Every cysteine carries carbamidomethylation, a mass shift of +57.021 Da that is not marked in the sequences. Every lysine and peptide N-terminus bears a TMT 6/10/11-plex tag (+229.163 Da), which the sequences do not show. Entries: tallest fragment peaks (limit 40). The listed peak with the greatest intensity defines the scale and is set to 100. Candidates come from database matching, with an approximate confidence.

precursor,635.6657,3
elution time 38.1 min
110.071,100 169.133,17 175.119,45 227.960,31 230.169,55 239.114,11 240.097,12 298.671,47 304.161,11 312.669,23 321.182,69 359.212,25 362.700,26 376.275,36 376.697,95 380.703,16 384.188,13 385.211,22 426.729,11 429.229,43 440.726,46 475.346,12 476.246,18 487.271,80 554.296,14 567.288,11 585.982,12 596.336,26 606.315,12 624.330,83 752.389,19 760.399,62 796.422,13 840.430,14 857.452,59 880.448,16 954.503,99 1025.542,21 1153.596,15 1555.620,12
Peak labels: 175.119 -> y1, 304.161 -> y2, 760.399 -> y6, 380.703 -> y6^2, 857.452 -> y7, 429.229 -> y7^2, 954.503 -> y8, 1025.542 -> y9, 1153.596 -> y10, 359.212 -> b1, 487.271 -> b2, 624.330 -> b3, 312.669 -> b3^2, 752.389 -> b4, 376.697 -> b4^2, 880.448 -> b5, 440.726 -> b5^2, 476.246 -> b6^2, 384.188 -> y3-NH3, 840.430 -> y7-NH3, 606.315 -> b3-H2O, 596.336 -> a3, 554.296 -> int. PPPVY, 110.071 -> immonium H, 230.169 -> cleaved tag
Possible sequences:
- EQHQQAPPPVYPER (99%)
Formula: C82[13C]4H130N23[15N]O25
Bond coverage: 10 of 13
Residues the ladder does not order: P9-P12

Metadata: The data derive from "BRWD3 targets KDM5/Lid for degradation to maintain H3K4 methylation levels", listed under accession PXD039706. Sample organism: Drosophila melanogaster. Conditions of this sample: material: embryos; time: 18-24 h after egg laying; extract: anti-HA immunoprecipitation; mixed conditions: BRWD3-HA IP and Oregon-R control IP, 3 replicates each. Proteins were digested with trypsin. Note that the data were acquired on Orbitrap Fusion with HCD fragmentation.